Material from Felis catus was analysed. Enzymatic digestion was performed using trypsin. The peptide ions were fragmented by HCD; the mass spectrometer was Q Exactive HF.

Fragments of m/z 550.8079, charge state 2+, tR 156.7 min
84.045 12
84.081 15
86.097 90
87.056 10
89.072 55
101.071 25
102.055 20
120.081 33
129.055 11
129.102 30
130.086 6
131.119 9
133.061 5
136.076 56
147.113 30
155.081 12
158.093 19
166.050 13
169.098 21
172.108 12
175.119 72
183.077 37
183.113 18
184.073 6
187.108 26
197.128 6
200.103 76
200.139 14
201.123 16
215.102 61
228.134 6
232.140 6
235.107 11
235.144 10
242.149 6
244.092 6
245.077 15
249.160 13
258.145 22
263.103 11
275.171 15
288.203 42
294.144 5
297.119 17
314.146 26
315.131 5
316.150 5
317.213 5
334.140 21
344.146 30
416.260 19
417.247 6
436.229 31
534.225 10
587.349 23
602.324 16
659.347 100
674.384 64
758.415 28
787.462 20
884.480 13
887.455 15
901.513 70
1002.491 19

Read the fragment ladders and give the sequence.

Precursor record: m/z 550.8079 | charge 2+ | neutral mass 1099.601 Da.

Stepping through the y ions from the C-terminus, beginning from water plus a proton (19.018):
y1 175.119: +156.101 = R
y2 288.203: +113.084 = L/I
y3 417.247: +129.044 = E
y5 587.349: +170.102 = possibly A + V, or G + L/I (order not shown)
y6 674.384: +87.035 = S
y7 787.462: +113.078 = L/I
y8 901.513: +114.051 = N
Whole peptide (MH+) minus the last y ion: 199.10 = possibly A + Q (order not shown)

b-ion ladder, read starting at the N-terminus, from a single proton (1.007):
b2 200.103: +199.096 = possibly A + Q (order not shown)
b3 314.146: +114.043 = N

From these steps alone: <gap 199.096>NLS<gap 170.102>ELR. Leu and Ile weigh the same, so both are written L.

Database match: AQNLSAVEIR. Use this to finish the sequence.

AQ accounts for the 199.096 gap (calc. 199.096).
AV accounts for the 170.102 gap (calc. 170.106).
Peptide mass: 1099.599 Da (calculated).

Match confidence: 0.99
Peak identities:
  175.119 y1+
  288.203 y2+
  417.247 y3+
  587.349 y5+
  674.384 y6+
  787.462 y7+
  901.513 y8+
  200.103 b2+
  314.146 b3+
  158.093 y1-NH3+
  884.480 y8-NH3+
  183.077 b2-NH3+
  297.119 b3-NH3+
  172.108 a2+
  258.145 internal SAV
  84.045 E-H2O immonium
  86.097 L/I immonium
  87.056 N immonium
  101.071 Q immonium
  102.055 E immonium